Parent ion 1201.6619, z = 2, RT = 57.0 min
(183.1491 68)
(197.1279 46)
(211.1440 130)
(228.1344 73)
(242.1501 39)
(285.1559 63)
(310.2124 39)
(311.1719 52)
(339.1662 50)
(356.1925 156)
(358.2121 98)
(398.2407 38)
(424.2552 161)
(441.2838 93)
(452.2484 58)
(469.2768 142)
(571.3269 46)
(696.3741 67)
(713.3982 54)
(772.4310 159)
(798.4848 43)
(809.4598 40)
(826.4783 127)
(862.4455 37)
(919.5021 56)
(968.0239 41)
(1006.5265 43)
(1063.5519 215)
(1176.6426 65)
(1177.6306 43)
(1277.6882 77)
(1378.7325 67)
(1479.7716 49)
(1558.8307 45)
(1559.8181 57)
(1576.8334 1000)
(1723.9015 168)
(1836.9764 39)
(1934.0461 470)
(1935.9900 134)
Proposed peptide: AGLNLPLFPTTTIGSFPQTASIR
Chance of being right: 0.99
Alternatives: n/a
Molecular formula: C110H176N28O32
Monoisotopic mass: 2401.3005 Da
Explained intensity: 85%
Measured neutral mass: 2401.309 Da
Interpreted peaks: [(183.15, "int(LP-CO)"), (211.14, "int(LP)"), (228.13, "int(LN)"), (242.15, "b3"), (285.16, "int(GLN)"), (339.17, "b4-NH3"), (356.19, "b4"), (358.21, "y3-NH3"), (398.24, "int(GLNL)"), (441.28, "a5"), (452.25, "b5-NH3"), (469.28, "b5"), (772.43, "y7"), (798.48, "a8"), (809.46, "b8-NH3"), (826.48, "b8"), (862.45, "y16^2+"), (919.50, "y8"), (1006.53, "y9"), (1063.55, "y10"), (1176.64, "y11"), (1277.69, "y12"), (1378.73, "y13"), (1479.77, "y14"), (1558.83, "y15-H2O"), (1559.82, "y15-NH3"), (1576.83, "y15"), (1723.90, "y16"), (1836.98, "y17"), (1934.05, "y18")]

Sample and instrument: The protein sample was treated with trypsin for digestion. The data come from Q Exactive.